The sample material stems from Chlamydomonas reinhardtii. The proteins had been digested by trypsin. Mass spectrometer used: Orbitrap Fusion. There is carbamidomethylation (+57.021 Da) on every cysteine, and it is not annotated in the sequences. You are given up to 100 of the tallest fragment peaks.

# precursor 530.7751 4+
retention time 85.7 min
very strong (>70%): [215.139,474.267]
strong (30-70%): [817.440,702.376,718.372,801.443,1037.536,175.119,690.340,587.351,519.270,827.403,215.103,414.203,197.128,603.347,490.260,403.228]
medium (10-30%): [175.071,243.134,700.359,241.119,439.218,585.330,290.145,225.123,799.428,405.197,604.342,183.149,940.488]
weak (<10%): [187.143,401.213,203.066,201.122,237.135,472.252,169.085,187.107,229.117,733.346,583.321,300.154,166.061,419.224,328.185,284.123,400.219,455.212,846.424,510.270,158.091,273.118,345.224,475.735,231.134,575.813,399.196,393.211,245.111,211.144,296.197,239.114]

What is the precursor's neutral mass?
Applying (m/z − 1.00728) × 4 yields 2119.071 Da.

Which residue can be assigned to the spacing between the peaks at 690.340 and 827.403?
The residue matching the gap of 137.063 is histidine (H), residue mass 137.059.

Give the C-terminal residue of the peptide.
Arginine [R].

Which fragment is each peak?
mz,ion
175.119,y(1) +R
345.224,y(3) +VA
474.267,y(4) +E
690.340,y(6) +SE
827.403,y(7) +H
414.203,y(7)++
940.488,y(8) +L
1037.536,y(9) +P
519.270,y(9)++
575.813,y(10)++ +L
203.066,b(2) +DS
158.091,y(1)-NH3
405.197,y(7)-H2O++
510.270,y(9)-H2O++
284.123,b(3)-H2O
175.071,a(2)
300.154,int EVA

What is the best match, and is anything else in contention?
DSVVHTAM[Oxidation]LLPLHSEEVAR - 99%